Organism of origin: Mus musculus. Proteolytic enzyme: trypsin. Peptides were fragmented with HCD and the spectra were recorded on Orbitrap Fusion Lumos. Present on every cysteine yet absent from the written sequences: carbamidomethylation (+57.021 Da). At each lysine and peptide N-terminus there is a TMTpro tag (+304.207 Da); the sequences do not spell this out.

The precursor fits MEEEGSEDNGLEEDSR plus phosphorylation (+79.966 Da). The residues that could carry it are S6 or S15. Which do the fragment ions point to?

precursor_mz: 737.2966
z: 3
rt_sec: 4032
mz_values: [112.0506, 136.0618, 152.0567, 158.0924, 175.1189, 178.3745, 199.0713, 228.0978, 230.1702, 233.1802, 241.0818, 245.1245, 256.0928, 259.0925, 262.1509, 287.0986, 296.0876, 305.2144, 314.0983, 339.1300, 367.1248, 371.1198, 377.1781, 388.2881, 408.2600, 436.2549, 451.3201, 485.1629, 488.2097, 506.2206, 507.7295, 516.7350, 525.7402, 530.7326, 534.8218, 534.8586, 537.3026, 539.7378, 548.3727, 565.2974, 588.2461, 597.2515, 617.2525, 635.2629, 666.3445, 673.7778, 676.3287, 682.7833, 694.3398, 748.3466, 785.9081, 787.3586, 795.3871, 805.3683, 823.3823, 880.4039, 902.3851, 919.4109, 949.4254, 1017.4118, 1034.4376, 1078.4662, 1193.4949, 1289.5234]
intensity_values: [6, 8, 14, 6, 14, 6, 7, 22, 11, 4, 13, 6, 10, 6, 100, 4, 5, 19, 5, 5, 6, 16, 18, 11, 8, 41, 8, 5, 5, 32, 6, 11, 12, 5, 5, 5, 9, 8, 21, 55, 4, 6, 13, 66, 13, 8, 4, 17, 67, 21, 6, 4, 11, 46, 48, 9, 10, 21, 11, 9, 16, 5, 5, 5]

Looking at y2 at 262.1509, y4 at 506.2206 and y5 at 635.2629, the match is with S6, not with S15. The modification is placed on S6, which gives MEEEGS[Phospho]EDNGLEEDSR.

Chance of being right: 99%
Annotated peaks: y2 262.1509, b3 694.3398, y5 635.2629, b2 565.2974, b4 823.3823, y7 805.3683, b1 436.2549, y4 506.2206, y8 919.4109, y6 748.3466, intact tag 305.2144, y3 377.1781, y9 1034.4376, y1 175.1189, y5-18 617.2525, a3 666.3445, int EE-18 241.0818, a4 795.3871, b6-98 949.4254, y8-17 902.3851, b5 880.4039, y9-17 1017.4118, a2 537.3026, a1 408.2600, y2-17 245.1245, y1-17 158.0924, int EE 259.0925, y4-18 488.2097, b7-98 1078.4662, y12-98 1289.5234, b8-98 1193.4949, int DNG 287.0986, y7-18 787.3586, b3-18 676.3287